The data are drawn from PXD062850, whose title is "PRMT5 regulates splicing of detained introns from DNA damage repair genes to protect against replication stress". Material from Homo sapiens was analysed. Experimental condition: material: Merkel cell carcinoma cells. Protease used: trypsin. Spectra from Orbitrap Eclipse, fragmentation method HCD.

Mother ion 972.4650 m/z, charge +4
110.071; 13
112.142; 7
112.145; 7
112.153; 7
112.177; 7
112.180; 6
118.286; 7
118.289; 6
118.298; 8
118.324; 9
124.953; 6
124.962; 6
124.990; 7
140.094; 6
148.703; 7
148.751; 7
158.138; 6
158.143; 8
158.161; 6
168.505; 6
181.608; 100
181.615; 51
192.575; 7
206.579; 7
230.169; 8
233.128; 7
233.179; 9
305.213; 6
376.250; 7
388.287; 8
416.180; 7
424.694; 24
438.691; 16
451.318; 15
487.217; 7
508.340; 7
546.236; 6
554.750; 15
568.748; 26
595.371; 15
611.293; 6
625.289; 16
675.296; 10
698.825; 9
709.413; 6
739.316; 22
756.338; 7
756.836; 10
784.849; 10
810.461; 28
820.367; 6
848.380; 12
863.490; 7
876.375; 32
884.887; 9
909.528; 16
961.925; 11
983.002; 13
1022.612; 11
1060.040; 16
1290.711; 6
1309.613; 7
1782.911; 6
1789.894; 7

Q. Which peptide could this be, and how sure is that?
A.
- [TMTpro]-C[Carbamidomethyl]C[Carbamidomethyl]NHPYLFDGAEPGPPYTTDMHLVTNSGK[TMTpro] (confidence 99%)

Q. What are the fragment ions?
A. 876.375 = b4 | 810.461 = y5 | 568.748 = b6++ | 739.316 = b3 | 438.691 = b4++ | 625.289 = b7++ | 909.528 = y6 | 1060.040 = y17++ | 451.318 = y1 | 595.371 = y3 | 983.002 = y15++ | 110.071 = H immonium | 848.380 = a4 | 961.925 = b14++ | 1022.612 = y7 | 675.296 = PPYTTD internal | 756.836 = b9++ iso1 | 784.849 = b10++ | 698.825 = b8++ | 884.887 = b12++ | 508.340 = y2 | 487.217 = b5++ | 756.338 = b9++ | 820.367 = b11++ | 1290.711 = y9 | 305.213 = cleaved tag | 709.413 = y4

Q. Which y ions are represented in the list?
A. y1, y2, y3, y4, y5, y6, y7, y9, y15 and y17.

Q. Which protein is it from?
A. SWI/SNF-related matrix-associated actin-dependent regulator of chromatin subfamily A member 5 (SMARCA5, O60264), residues 456 to 484.

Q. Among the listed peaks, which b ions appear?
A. b3, b4, b5, b6, b7, b8, b9, b10, b11, b12 and b14.